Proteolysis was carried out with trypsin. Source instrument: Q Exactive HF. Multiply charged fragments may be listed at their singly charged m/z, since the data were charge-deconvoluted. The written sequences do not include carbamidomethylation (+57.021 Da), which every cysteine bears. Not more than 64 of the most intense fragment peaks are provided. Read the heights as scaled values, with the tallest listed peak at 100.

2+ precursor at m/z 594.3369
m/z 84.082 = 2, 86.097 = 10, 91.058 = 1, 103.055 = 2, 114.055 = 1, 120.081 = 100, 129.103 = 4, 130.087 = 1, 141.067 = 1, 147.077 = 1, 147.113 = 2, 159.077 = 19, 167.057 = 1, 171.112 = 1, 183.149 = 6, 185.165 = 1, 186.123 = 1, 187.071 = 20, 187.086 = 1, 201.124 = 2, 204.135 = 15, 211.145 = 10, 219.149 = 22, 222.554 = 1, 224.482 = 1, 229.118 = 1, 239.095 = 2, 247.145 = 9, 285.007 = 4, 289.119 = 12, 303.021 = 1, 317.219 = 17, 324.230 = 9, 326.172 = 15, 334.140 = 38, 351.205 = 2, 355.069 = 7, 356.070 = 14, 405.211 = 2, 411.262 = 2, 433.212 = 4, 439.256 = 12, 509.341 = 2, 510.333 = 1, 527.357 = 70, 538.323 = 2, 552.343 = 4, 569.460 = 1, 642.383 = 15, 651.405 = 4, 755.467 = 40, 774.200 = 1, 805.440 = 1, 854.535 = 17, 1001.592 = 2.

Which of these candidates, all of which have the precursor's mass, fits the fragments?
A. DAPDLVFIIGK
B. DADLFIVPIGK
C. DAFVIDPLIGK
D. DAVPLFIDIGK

(C)
The b and y ions that match come to 5 for A, 5 for B, 10 for C and 5 for D.

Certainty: very strong
Fragment assignments: 147.113 [y1 +K]; 204.135 [y2 +G]; 317.219 [y3 +I]; 527.357 [y5 +PL]; 642.383 [y6 +D]; 755.467 [y7 +I]; 854.535 [y8 +V]; 187.071 [b2 +DA]; 334.140 [b3 +F]; 433.212 [b4 +V]; 129.103 [y1-H2O]; 130.087 [y1-NH3]; 186.123 [y2-H2O]; 510.333 [y5-NH3]; 159.077 [a2]; 405.211 [a4]; 171.112 [int. IG]; 183.149 [int. PL-CO]; 201.124 [int. ID-CO]; 211.145 [int. PL]; 219.149 [int. FV-CO]; 229.118 [int. ID]; 247.145 [int. FV]; 324.230 [int. PLI]; 326.172 [int. IDP]; 439.256 [int. IDPL]; 84.082 [Imm-K-NH3]; 86.097 [Imm-L/I]; 120.081 [Imm-F]